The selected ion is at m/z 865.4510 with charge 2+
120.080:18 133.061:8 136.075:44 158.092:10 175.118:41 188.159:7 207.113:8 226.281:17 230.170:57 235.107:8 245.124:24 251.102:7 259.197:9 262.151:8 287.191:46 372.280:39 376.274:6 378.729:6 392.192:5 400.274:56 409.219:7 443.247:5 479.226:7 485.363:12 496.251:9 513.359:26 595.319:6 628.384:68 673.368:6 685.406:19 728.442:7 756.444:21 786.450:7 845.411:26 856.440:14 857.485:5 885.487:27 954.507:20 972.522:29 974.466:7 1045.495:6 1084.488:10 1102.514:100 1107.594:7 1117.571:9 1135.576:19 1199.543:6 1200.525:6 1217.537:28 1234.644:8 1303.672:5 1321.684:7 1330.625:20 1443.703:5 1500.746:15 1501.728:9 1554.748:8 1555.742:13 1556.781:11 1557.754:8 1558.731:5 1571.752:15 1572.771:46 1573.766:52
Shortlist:
#1 [TMT6plex]-GLIDGAESYVSFSR: 99%
Monoisotopic mass: 1728.8886 Da
Error: -0.6 ppm
Intensity explained: 77%
Bond coverage: 13 of 13
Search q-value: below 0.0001
Source protein: Receptor-type tyrosine-protein phosphatase eta (PTPRJ, Q12913)
Position in protein: 946-959
Residues whose order the peaks leave open: none
Ions assigned: 175.118 (y1), 262.151 (y2), 409.219 (y3), 496.251 (y4), 595.319 (y5), 845.411 (y7), 974.466 (y8), 1045.495 (y9), 1102.514 (y10), 1217.537 (y11), 1330.625 (y12), 1443.703 (y13), 287.191 (b1), 400.274 (b2), 513.359 (b3), 628.384 (b4), 685.406 (b5), 756.444 (b6), 885.487 (b7), 972.522 (b8), 1135.576 (b9), 1234.644 (b10), 1321.684 (b11), 158.092 (y1-NH3), 245.124 (y2-NH3), 392.192 (y3-NH3), 479.226 (y4-NH3), 1199.543 (y11-H2O), 1200.525 (y11-NH3), 954.507 (b8-H2O), 1117.571 (b9-H2O), 1303.672 (b11-H2O), 259.197 (a1), 372.280 (a2), 485.363 (a3), 1107.594 (a9), 856.440 (precursor-H2O²⁺), 207.113 (int(SF-CO)), 235.107 (int(SF)), 251.102 (int(SY)), 120.080 (imm F), 136.075 (imm Y), 230.170 (intact tag)

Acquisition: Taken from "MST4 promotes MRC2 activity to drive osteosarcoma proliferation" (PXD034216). Source organism: Homo sapiens. Recorded for this sample: strain: SaOS-2; material: osteosarcoma cells; tmt mix: MST4 overexpression and empty vector control, three replicates each. Proteins were subjected to digestion with trypsin. Data were collected with HCD fragmentation on Orbitrap Fusion.